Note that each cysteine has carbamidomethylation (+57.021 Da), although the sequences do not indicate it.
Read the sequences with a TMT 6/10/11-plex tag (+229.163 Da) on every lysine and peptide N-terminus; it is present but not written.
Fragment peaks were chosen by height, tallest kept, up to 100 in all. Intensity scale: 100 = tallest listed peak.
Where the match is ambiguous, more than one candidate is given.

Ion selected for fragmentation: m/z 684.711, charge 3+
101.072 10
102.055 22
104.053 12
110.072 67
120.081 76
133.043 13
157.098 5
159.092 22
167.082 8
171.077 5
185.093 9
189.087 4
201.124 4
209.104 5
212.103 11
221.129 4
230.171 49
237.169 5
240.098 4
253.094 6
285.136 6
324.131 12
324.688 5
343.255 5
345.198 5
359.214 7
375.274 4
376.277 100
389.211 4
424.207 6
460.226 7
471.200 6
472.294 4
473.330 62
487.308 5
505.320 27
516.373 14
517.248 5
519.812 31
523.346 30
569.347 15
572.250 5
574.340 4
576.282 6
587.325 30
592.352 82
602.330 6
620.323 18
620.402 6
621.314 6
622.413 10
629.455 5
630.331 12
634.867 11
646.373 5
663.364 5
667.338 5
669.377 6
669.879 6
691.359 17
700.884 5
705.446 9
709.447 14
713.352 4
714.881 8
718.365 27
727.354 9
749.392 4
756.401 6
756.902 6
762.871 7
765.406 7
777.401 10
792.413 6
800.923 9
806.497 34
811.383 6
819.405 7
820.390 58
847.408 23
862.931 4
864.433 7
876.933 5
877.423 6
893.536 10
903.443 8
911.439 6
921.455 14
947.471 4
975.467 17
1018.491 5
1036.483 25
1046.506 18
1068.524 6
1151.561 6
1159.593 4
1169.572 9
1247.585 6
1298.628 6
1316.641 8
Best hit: LEDMEQALSPSVFK
Conf.: 99%
Next best: none
Elemental formula: C86[13C]8H152N18[15N]2O28S
Intensity explained: 36%
Bonds covered: 13 of 13
Order taken from the database: none
Ion assignments: 376.277 y1 | 120.081 immonium F | 230.171 intact tag | 806.497 y5 | 523.346 y2 | 587.325 b3 | 718.365 b4 | 847.408 b5 | 102.055 immonium E | 1046.506 b7 | 975.467 b6 | 709.447 y4 | 104.053 immonium M | 622.413 y3 | 101.072 immonium Q | 893.536 y6 | 343.255 b1 | 1159.593 b8 | 947.471 a6 | 472.294 b2

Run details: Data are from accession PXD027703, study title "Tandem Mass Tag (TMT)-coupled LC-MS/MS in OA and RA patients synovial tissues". Derived from Homo sapiens. The sample: run type: fraction series; material: synovial tissue; mixed groups: rheumatoid arthritis pools and osteoarthritis pools; extract: high pH reversed-phase peptide fraction. The proteins underwent trypsin digestion. Tandem mass spectra were obtained on Q Exactive by means of HCD fragmentation.